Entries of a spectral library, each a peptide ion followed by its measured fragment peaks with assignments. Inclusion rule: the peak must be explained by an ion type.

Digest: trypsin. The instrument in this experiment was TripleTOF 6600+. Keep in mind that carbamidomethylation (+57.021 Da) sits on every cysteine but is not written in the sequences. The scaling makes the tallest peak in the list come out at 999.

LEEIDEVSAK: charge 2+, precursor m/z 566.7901
129.103	19 y(1)-H2O
147.114	13 y(1)
159.075	19 internal-SA
215.140	271 a(2)
218.152	32 y(2)
243.134	342 b(2)
245.079	19 internal-DE
259.092	19 internal-EE
305.184	51 y(3)
372.177	109 b(3)
533.292	57 y(5)
557.789	25 prec-H2O++
648.320	169 y(6)
761.400	249 y(7)
872.435	44 y(8)-H2O
890.446	999 y(8)
1001.485	51 y(9)-H2O
1019.495	185 y(9)
Confidence: 99%

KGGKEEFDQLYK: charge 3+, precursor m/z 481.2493
120.079	59 imm. F
130.086	39 y(1)-NH3
136.077	59 imm. Y
147.112	99 y(1)
306.651	39 b(6)-NH3++
310.175	59 y(2)
371.240	39 b(4)
423.264	59 y(3)
475.573	999 prec-NH3+++
501.234	138 b(9)-H2O++
558.276	59 b(10)-NH3++
566.789	79 b(10)++
648.324	39 b(11)++
657.322	334 y(11)++
813.414	138 y(6)
873.402	59 b(8)-H2O
1019.474	39 b(9)
1054.466	17 y(8)-NH3
1071.497	59 y(8)
Confidence: 99%